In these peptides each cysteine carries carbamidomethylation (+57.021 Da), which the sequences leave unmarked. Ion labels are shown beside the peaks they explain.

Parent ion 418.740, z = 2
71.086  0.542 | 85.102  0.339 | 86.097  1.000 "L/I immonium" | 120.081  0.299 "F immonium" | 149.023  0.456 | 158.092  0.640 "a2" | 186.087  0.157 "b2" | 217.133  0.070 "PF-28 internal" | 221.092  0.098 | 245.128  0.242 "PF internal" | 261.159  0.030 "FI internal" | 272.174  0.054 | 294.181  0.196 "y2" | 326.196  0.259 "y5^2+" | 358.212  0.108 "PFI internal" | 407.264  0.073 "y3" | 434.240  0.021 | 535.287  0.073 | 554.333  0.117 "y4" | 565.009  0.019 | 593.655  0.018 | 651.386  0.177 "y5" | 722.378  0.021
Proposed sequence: NAPFIFK
Match probability: 90%
Runners-up: nothing close
PTMs: none; Molecular formula: C42H61N9O9; Calculated mass: 835.4592 Da; Backbone bonds with an ion: 4 of 6; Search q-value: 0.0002; Organism: Caenorhabditis elegans; Precursor neutral mass: 835.465 Da; Stretches of unproven order: N1-A2, F6-K7

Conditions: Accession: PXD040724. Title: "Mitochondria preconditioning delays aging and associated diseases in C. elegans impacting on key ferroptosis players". Source organism: Caenorhabditis elegans. The sample: material: whole worms; extract: tryptic digest of worm lysate. The peptides come from proteins digested with trypsin. Acquired on Q Exactive.